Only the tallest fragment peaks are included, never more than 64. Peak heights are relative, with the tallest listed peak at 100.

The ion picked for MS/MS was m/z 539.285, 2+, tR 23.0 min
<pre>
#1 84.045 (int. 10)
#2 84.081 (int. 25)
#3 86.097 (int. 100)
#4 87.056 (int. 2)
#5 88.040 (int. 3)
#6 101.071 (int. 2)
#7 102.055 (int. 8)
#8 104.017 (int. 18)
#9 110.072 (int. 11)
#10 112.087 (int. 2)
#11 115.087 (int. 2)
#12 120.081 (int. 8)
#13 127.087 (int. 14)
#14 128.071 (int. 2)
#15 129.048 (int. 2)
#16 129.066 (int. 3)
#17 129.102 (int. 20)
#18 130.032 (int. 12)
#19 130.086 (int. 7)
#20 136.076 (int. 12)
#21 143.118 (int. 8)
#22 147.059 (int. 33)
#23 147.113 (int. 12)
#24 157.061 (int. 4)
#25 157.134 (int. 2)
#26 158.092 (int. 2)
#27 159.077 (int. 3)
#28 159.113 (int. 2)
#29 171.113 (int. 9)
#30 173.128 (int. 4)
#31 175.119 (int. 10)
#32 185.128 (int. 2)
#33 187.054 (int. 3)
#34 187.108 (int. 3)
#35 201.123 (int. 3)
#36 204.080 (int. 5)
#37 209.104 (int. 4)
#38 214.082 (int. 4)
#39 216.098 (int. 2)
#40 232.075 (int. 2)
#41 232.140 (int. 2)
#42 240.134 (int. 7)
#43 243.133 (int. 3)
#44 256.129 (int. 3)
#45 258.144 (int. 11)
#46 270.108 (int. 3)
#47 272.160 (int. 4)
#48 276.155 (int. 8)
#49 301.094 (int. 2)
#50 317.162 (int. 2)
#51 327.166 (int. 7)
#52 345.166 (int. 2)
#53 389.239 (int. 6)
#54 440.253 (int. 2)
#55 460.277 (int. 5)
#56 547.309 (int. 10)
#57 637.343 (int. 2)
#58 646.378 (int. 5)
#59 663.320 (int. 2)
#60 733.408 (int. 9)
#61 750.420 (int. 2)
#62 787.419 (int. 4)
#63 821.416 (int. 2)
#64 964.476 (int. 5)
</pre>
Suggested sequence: LGC[Propionamide]SVSALEK
Estimated confidence: 90%
Other possibilities: none in contention
Calculated monoisotopic mass: 1076.5536 Da | Matched intensity: 59% | Bond coverage: 9 of 9 | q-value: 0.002 | Neutral mass: 1076.555 Da | Residues whose order the peaks leave open: none
What each peak is: y1 at 147.11, y2 at 276.16, y3 at 389.24, y4 at 460.28, y5 at 547.31, y6 at 646.38, y7 at 733.41, y9 at 964.48, b2 at 171.11, y1-H2O at 129.10, y1-NH3 at 130.09, y2-H2O at 258.14, a2 at 143.12, a3 at 317.16, int. AL-CO at 157.13, int. SA at 159.08, int. SV-CO at 159.11, int. AL at 185.13, int. SV at 187.11, int. GC[Propionamide]-CO at 204.08, int. GC[Propionamide] at 232.08, int. LE at 243.13, int. SAL at 272.16, Imm-E-H2O at 84.05, Imm-K-NH3 at 84.08, Imm-L/I at 86.10, Imm-E at 102.06

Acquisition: Proteolytic enzyme: trypsin. Fragmentation: HCD.